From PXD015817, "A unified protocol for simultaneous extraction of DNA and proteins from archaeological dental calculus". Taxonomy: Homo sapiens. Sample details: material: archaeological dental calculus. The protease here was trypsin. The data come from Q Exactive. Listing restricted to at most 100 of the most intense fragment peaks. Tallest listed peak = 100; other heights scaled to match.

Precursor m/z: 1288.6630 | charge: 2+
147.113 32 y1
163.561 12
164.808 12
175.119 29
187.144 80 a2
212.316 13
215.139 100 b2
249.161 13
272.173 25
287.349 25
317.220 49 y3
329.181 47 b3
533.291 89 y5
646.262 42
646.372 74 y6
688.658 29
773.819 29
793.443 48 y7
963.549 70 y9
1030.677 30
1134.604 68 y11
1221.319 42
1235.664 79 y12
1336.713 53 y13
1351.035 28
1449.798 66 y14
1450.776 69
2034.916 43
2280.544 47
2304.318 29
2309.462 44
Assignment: TLNQPDSQ(+0.98)LQLTTGNGLFLSEGLK as its M+1 isotope [45%]; alternatively TLNQ(+0.98)PDSQLQLTTGNGLFLSEGLK as its M+1 isotope [35%]